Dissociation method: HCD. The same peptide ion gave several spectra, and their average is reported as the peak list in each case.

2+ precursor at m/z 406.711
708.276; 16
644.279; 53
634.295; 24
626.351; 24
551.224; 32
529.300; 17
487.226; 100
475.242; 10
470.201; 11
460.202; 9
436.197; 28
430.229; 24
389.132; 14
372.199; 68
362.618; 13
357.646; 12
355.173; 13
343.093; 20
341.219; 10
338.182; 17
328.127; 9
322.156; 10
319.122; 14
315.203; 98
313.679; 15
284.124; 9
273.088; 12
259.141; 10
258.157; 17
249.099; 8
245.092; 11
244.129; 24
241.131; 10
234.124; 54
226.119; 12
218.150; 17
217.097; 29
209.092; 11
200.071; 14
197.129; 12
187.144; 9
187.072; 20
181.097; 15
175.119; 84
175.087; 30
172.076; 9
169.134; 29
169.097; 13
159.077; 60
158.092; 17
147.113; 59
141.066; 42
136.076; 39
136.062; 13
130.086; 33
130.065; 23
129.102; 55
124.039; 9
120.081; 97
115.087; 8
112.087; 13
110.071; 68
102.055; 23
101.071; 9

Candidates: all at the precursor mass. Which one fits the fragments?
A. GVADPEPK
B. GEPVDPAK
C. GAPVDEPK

Candidate B: GEPVDPAK. Matched b and y ions by option: 1 for A, 9 for B and 2 for C.

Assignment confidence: 0.99
Assignments: [(102.055, "immonium E"), (129.102, "y1-H2O"), (130.086, "y1-NH3"), (147.113, "y1"), (159.077, "a2"), (187.072, "b2"), (218.150, "y2"), (284.124, "b3"), (313.679, "y6(2+)"), (315.203, "y3"), (430.229, "y4"), (529.300, "y5"), (626.351, "y6")]